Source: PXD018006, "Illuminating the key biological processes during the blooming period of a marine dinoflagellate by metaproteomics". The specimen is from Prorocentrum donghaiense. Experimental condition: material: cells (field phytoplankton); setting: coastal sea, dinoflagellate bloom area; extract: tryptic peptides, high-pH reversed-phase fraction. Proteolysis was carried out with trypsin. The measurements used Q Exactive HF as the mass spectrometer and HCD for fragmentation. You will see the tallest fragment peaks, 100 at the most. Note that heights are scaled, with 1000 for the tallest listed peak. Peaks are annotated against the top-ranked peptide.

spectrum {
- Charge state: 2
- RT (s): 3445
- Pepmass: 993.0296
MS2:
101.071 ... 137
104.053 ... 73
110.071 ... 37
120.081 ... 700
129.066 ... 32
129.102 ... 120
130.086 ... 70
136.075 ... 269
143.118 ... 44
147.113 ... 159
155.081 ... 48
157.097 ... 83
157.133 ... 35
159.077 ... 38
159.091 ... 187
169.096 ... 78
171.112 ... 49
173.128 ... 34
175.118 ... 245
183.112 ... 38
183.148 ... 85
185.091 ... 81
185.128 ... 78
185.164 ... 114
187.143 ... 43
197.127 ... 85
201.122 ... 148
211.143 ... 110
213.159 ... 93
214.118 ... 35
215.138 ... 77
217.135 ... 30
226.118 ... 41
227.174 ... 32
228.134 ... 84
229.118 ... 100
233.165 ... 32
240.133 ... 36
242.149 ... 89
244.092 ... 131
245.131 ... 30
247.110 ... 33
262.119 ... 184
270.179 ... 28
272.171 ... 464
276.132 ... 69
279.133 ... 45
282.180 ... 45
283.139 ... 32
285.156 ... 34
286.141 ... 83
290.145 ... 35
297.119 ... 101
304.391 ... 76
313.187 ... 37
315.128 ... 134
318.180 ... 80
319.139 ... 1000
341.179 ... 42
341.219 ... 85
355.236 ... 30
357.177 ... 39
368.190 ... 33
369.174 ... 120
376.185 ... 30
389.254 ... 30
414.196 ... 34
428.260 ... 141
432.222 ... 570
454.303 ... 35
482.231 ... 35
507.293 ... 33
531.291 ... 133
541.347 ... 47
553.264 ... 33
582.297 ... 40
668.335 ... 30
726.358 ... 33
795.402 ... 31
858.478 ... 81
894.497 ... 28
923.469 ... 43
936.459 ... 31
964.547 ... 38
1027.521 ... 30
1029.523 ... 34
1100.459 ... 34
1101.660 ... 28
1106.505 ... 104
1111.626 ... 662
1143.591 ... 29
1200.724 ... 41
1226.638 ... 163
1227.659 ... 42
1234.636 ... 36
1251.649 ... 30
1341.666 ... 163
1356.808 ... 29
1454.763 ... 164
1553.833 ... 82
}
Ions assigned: 175.118 y1, 272.171 y2, 428.260 y4, 541.347 y5, 858.478 y8, 1111.626 y11, 1454.763 y14, 1553.833 y15, 262.119 b2, 319.139 b3, 432.222 b4, 531.291 b5, 129.102 GV-CO internal, 143.118 GL-CO internal, 155.081 PG internal, 157.097 GV internal, 171.112 GL internal, 185.164 LV-CO internal, 197.127 VP internal, 201.122 LD-CO internal, 213.159 LV internal, 229.118 LD internal, 270.179 GLV internal, 318.180 FGL internal, 369.174 DPGV internal, 104.053 immonium M, 120.081 immonium F
Top candidate: (carb)-AFGLVLDDPGVMSVLGVPR, probability 0.90
Calculated mass: 1984.0452 Da
Precursor error: -0.3 ppm
Bond coverage: 10 of 18
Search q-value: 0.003
Stretches of unproven order: A1-F2, L6-D8, P9-V11, M12-V14, G16-V17